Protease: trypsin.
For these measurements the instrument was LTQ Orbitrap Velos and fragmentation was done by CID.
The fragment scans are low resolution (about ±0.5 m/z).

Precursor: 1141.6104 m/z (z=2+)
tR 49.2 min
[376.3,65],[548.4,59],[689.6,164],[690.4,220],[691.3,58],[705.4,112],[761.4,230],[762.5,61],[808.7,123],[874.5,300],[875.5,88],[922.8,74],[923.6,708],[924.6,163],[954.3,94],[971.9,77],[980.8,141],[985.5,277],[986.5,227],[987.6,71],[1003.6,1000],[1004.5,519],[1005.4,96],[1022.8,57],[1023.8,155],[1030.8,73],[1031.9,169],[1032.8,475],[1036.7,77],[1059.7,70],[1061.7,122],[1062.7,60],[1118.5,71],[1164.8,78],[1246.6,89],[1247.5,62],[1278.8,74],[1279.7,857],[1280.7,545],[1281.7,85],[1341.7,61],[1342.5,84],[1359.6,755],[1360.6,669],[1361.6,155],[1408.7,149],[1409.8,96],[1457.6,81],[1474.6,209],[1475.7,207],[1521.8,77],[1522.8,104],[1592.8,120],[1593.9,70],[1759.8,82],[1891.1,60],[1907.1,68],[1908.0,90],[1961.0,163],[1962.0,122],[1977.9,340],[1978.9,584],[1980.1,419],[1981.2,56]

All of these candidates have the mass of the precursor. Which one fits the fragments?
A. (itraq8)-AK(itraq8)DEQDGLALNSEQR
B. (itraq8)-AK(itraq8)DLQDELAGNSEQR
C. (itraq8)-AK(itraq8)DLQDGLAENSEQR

B ((itraq8)-AK(itraq8)DLQDELAGNSEQR).

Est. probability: 99%
Identified fragments: {"376.3": "b1", "690.4": "y6", "691.3": "y6 iso1", "761.4": "y7", "762.5": "y7 iso1", "808.7": "b2", "874.5": "y8", "875.5": "y8 iso1", "923.6": "b3", "924.6": "b3 iso1", "954.3": "y14 2+", "985.5": "y9-H2O", "1003.6": "y9", "1004.5": "y9 iso1", "1036.7": "b4", "1118.5": "y10", "1164.8": "b5", "1246.6": "y11", "1247.5": "y11 iso1", "1279.7": "b6", "1280.7": "b6 iso1", "1341.7": "y12-H2O", "1342.5": "y12-NH3", "1359.6": "y12", "1360.6": "y12 iso1", "1408.7": "b7", "1409.8": "b7 iso1", "1457.6": "y13-NH3", "1474.6": "y13", "1475.7": "y13 iso1", "1521.8": "b8", "1592.8": "b9", "1593.9": "b9 iso1", "1907.1": "y14", "1908.0": "y14 iso1"}